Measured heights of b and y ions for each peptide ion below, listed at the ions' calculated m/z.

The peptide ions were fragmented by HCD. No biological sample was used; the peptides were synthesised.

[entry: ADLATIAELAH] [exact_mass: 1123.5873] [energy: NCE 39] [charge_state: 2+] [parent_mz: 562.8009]
#Product m/z  Height  assignment
156.0768  100  y(1)
187.0713  24  b(2)
227.1139  54  y(2)
300.1554  41  b(3)
327.1845  1  y(6)^2
340.1979  21  y(3)
371.1925  4  b(4)
469.2405  10  y(4)
472.2402  2  b(5)
540.2776  23  y(5)
653.3617  7  y(6)
754.4094  9  y(7)
825.4465  4  y(8)
938.5306  1  y(9)

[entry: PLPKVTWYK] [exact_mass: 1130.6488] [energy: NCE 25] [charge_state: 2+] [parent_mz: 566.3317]
#Product m/z  Height  assignment
147.1128  6  y(1)
211.1441  44  b(2)
308.1969  1  b(3)
310.1761  3  y(2)
411.7473  1  b(7)^2
412.7369  1  y(6)^2
436.2918  1  b(4)
461.2633  87  y(7)^2
493.2789  1  b(8)^2
496.2554  2  y(3)
517.8053  10  y(8)^2
535.3602  1  b(5)
597.3031  3  y(4)
636.4079  1  b(6)
696.3715  5  y(5)
822.4872  2  b(7)
824.4665  3  y(6)
921.5193  100  y(7)
985.5505  4  b(8)
1034.6033  2  y(8)

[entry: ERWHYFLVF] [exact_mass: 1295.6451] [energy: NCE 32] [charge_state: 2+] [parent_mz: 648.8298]
#Product m/z  Height  assignment
166.0863  22  y(1)
265.1547  13  y(2)
305.1483  7  b(4)^2
386.6799  63  b(5)^2
413.2183  2  y(6)^2
460.2141  100  b(6)^2
516.7562  43  b(7)^2
566.2903  6  b(8)^2
609.2892  35  b(4)
772.3525  21  b(5)
919.4210  29  b(6)
1032.5050  30  b(7)
1131.5735  3  b(8)

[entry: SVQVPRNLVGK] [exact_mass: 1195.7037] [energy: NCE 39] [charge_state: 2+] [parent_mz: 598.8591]
#Product m/z  Height  assignment
147.1128  30  y(1)
187.1077  36  b(2)
204.1343  44  y(2)
303.2027  6  y(3)
315.1663  39  b(3)
392.2454  4  y(7)^2
414.2347  5  b(4)
447.7614  1  b(8)^2
497.2956  4  b(9)^2
505.8089  3  y(9)^2
530.3297  3  y(5)
667.3886  3  b(6)
686.4308  4  y(6)
781.4315  18  b(7)
783.4835  100  y(7)
882.5519  37  y(8)
894.5156  21  b(8)
993.5840  27  b(9)
1010.6105  41  y(9)
1050.6055  5  b(10)

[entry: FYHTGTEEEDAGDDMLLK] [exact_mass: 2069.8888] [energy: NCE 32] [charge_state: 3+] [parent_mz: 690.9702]
#Product m/z  Height  assignment
147.1128  30  y(1)
260.1969  26  y(2)
311.1390  12  b(2)
373.2809  12  y(3)
418.6823  3  b(7)^2
448.1979  16  b(3)
483.2036  6  b(8)^2
504.3214  12  y(4)
549.2456  14  b(4)
619.3484  20  y(5)
707.3148  23  b(6)
734.3753  15  y(6)
791.3968  100  y(7)
836.3574  36  b(7)
862.4339  40  y(8)
965.4000  33  b(8)
977.4608  32  y(9)
1094.4425  5  b(9)
1106.5034  4  y(10)
1209.4695  6  b(10)

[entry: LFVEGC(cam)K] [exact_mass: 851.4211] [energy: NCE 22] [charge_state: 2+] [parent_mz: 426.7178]
#Product m/z  Height  assignment
147.1128  2  y(1)
261.1598  38  b(2)
296.6416  3  y(5)^2
307.1435  1  y(2)
360.2282  3  b(3)
364.1649  10  y(3)
370.1758  4  y(6)^2
489.2708  1  b(4)
493.2075  21  y(4)
592.2759  100  y(5)
739.3444  28  y(6)

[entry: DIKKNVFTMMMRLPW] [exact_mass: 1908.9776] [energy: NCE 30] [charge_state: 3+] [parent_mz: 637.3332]
#Product m/z  Height  assignment
205.0972  23  y(1)
229.1183  22  b(2)
300.1792  1  b(5)^2
302.1499  89  y(2)
349.7134  4  b(6)^2
351.6914  1  y(5)^2
357.2133  3  b(3)
415.2340  14  y(3)
417.2117  11  y(6)^2
423.2476  10  b(7)^2
473.7715  10  b(8)^2
482.7319  6  y(7)^2
485.3082  4  b(4)
539.2917  10  b(9)^2
571.3351  24  y(4)
599.3511  9  b(5)
604.8120  4  b(10)^2
698.4196  13  b(6)
702.3755  81  y(5)
748.3828  21  b(12)^2
777.3931  4  y(12)^2
804.9248  28  b(13)^2
833.4161  100  y(6)
841.4406  14  y(13)^2
845.4880  9  b(7)
853.4512  1  b(14)^2
946.5356  6  b(8)
964.4565  55  y(7)
1065.5043  52  y(8)
1077.5762  4  b(9)
1212.5726  6  y(9)
1425.6840  1  y(11)

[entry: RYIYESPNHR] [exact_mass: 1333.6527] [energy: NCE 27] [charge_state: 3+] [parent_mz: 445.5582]
#Product m/z  Height  assignment
156.5926  2  y(2)^2
175.1190  12  y(1)
213.6140  2  y(3)^2
262.1404  58  y(4)^2
298.6632  2  b(4)^2
305.6564  41  y(5)^2
312.1779  11  y(2)
320.1717  6  b(2)
363.1845  5  b(5)^2
370.1777  1  y(6)^2
406.7005  2  b(6)^2
426.2208  23  y(3)
433.2558  65  b(3)
451.7094  1  y(7)^2
523.2736  100  y(4)
580.7778  1  b(9)^2
589.7831  3  y(9)^2
596.3191  61  b(4)
610.3056  43  y(5)
725.3617  63  b(5)
739.3482  14  y(6)
812.3937  23  b(6)
1023.4894  1  b(8)

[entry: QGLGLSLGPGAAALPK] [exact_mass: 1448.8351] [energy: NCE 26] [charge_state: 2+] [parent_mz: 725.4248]
#Product m/z  Height  assignment
147.1128  5  y(1)
186.0873  13  b(2)
244.1656  69  y(2)
299.1714  17  b(3)
356.1928  21  b(4)
357.2496  13  y(3)
362.7213  1  y(8)^2
391.2320  1  y(9)^2
447.7740  1  y(10)^2
469.2769  23  b(5)
491.2900  1  y(11)^2
499.3239  7  y(5)
547.8320  2  y(12)^2
556.3090  15  b(6)
570.3610  2  y(6)
576.3428  3  y(13)^2
627.3824  2  y(7)
632.8848  3  y(14)^2
661.3956  6  y(15)^2
669.3930  13  b(7)
724.4352  48  y(8)
726.4145  14  b(8)
781.4567  100  y(9)
880.4887  1  b(10)
894.5407  33  y(10)
951.5258  2  b(11)
981.5728  59  y(11)
1022.5629  2  b(12)
1093.6000  4  b(13)
1094.6569  11  y(12)
1151.6783  30  y(13)
1206.6841  10  b(14)

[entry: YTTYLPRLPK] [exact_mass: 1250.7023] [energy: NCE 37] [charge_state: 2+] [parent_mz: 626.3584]
#Product m/z  Height  assignment
147.1128  3  y(1)
244.1656  12  y(2)
265.1183  24  b(2)
305.7054  1  y(5)^2
357.2496  2  y(3)
362.2474  3  y(6)^2
366.1660  6  b(3)
443.7791  1  y(7)^2
494.3029  3  y(8)^2
513.3508  4  y(4)
544.8268  2  y(9)^2
610.4035  100  y(5)
723.4875  40  y(6)
886.5509  40  y(7)
895.4672  4  b(7)
987.5986  54  y(8)
1008.5513  1  b(8)
1088.6462  14  y(9)

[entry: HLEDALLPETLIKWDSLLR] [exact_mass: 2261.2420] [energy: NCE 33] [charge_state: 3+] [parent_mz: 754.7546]
#Product m/z  Height  assignment
175.1190  22  y(1)
251.1503  41  b(2)
380.1928  5  b(3)
459.2638  18  y(7)^2
488.3191  23  y(4)
495.2198  5  b(4)
515.8058  6  y(8)^2
566.2569  14  b(5)
603.3461  21  y(5)
622.8717  9  y(10)^2
679.3409  38  b(6)
735.9194  58  y(12)^2
789.4254  65  y(6)
792.4250  100  b(7)
917.5203  58  y(7)
1006.5568  21  y(17)^2
1030.6044  30  y(8)
1119.5681  11  b(10)
1232.6521  7  b(11)
1244.7361  9  y(10)
1345.7362  8  b(12)
1470.8315  48  y(12)

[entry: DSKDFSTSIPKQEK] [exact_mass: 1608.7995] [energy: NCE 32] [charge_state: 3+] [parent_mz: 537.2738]
#Product m/z  Height  assignment
147.1128  21  y(1)
315.1845  36  y(5)^2
404.2140  8  y(3)
509.2824  4  y(9)^2
532.3090  8  y(4)
593.2566  7  b(5)
629.3617  100  y(5)
640.3301  15  y(11)^2
667.8329  5  b(12)^2
680.2886  7  b(6)
704.3776  10  y(12)^2
742.4457  5  y(6)
829.4778  9  y(7)
868.3683  15  b(8)